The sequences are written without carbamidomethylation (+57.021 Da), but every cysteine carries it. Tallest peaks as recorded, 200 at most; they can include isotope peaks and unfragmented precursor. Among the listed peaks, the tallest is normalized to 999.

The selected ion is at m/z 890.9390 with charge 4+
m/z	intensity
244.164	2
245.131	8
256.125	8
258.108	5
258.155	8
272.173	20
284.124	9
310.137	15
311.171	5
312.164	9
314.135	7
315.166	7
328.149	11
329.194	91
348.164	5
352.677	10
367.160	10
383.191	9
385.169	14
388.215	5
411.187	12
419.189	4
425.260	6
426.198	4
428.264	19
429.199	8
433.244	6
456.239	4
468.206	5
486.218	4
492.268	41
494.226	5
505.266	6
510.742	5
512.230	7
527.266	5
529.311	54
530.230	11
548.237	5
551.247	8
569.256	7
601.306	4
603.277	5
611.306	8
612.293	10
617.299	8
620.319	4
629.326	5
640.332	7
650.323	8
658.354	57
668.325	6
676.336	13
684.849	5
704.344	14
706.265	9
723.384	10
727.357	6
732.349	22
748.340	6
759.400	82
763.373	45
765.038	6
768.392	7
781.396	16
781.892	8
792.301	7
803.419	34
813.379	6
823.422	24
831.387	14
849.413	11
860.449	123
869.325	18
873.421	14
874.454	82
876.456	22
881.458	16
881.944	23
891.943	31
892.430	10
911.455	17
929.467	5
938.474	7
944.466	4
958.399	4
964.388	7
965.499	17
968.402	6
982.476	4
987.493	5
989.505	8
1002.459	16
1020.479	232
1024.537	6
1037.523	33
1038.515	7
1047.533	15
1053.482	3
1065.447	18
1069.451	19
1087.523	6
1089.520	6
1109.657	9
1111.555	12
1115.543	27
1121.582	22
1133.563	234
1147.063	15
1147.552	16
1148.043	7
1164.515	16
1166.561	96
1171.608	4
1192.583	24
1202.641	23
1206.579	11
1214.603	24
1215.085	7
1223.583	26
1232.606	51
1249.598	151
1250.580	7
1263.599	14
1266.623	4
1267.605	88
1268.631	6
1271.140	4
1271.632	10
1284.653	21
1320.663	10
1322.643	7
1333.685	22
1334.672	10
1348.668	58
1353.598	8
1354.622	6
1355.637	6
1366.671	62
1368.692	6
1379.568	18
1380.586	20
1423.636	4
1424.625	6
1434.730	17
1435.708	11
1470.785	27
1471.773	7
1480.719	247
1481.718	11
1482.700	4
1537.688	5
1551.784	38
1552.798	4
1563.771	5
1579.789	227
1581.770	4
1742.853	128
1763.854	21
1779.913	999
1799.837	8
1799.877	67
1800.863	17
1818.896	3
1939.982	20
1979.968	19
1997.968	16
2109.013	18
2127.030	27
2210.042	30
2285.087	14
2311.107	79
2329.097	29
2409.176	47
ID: TRPHPDVAYETVNVYGPTETTVLCTTETVGPR
Certainty: firm, 99%
Mods: only the fixed ones
Molecular formula: C154H242N42O53S
Monoisotopic mass: 3559.7253 Da
Error: +0.4 ppm
Explained intensity: 55%
From protein: Linear gramicidin synthase subunit B (lgrB1, A0ABY3YSQ8)
Observed mass: 3559.727 Da
Fragment annotation: y2 = 272.173, y3 = 329.194, y4 = 428.264, y5 = 529.311, y6 = 658.354, y7 = 759.400, y8 = 860.449, y9 = 1020.479, y9^2 = 510.742, y10 = 1133.563, y12 = 1333.685, y13 = 1434.730, y14 = 1563.771, y17 = 1818.896, b2 = 258.155, b4 = 492.268, b6 = 704.344, b6^2 = 352.677, b7 = 803.419, b8 = 874.454, b9 = 1037.523, b10 = 1166.561, b11 = 1267.605, b12 = 1366.671, b13 = 1480.719, b14 = 1579.789, b14^3 = 527.266, b15 = 1742.853, b16 = 1799.877, b18 = 1997.968, b19 = 2127.030, b21 = 2329.097, b22^2 = 1214.603, b23^2 = 1271.140, y3-NH3 = 312.164, y9-H2O = 1002.459, y10-H2O = 1115.543, y18-H2O^2 = 982.476, y20-NH3^2 = 1089.520, b11-H2O = 1249.598, b11-NH3 = 1250.580, b12-H2O = 1348.668, b13-NH3^2 = 732.349, b14-H2O^2 = 781.396, b18-H2O = 1979.968, b19-H2O = 2109.013, b20-H2O = 2210.042, b21-H2O = 2311.107, a14 = 1551.784, internal-TVN = 315.166, internal-PTE = 328.149, internal-PDVA = 383.191, internal-PTET = 429.199, b14-H2O^2 13C = 781.892, b23^2 13C = 1271.632, b13 13C = 1481.718, a14 13C = 1552.798

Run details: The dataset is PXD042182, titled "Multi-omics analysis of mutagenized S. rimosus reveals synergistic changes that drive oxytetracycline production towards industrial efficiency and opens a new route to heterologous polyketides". The sample analysed here came from Streptomyces rimosus subsp. rimosus. Sample details: material: cells. The sample was digested using trypsin. The mass spectrometer was Q Exactive HF. Note that fragments of known charge are reported as if singly charged.